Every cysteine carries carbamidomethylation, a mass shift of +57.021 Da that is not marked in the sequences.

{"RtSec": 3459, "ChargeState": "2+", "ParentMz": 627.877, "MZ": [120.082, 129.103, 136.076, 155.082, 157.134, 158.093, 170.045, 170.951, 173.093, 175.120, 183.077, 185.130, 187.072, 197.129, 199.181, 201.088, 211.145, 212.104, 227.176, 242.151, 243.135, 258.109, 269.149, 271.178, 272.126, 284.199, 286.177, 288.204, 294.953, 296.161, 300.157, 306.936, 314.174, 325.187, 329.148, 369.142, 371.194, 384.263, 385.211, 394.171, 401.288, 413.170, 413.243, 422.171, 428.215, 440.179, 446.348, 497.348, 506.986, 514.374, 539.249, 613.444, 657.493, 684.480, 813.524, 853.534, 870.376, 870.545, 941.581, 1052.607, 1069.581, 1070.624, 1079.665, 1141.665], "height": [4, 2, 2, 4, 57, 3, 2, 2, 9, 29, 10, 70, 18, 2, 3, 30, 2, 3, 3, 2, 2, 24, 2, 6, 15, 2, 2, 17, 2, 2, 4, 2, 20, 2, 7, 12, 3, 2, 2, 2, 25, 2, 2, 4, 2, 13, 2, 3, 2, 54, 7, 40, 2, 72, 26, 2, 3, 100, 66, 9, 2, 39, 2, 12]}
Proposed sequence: LAEAGEAVLLLR [confident]
Theoretical neutral mass: 1253.7343 Da; Intensity explained: 89%; Backbone bonds with an ion: 11 of 11; Source protein: Uncharacterized protein KIAA2013 (KIAA2013, Q8IYS2); Taxon: Homo sapiens; Precursor neutral mass: 1253.739 Da; Residues the ladder does not order: none
Peak annotations: y8 at 870.545, y6 at 684.480, b2 at 185.130, y9 at 941.581, a2 at 157.134, y4 at 514.374, y5 at 613.444, y10 at 1070.624, int(AE) at 201.088, y1 at 175.120, y7 at 813.524, y3 at 401.288, int(EAG) at 258.109, b3 at 314.174, int(GE) at 187.072, y2 at 288.204, int(AEA) at 272.126, y11 at 1141.665, int(AE-H2O) at 183.077, y10-H2O at 1052.607, int(AE-CO) at 173.093, int(AEAG) at 329.148, y2-NH3 at 271.178, int(EAV) at 300.157, int(LL) at 227.176, int(LL-CO) at 199.181, y4-NH3 at 497.348, y1-NH3 at 158.093, b3-H2O at 296.161, b4 at 385.211, a3 at 286.177, y3-NH3 at 384.263, int(EAVL) at 413.243, int(AVL) at 284.199

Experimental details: This sample is of Homo sapiens origin. The method of fragmentation was HCD.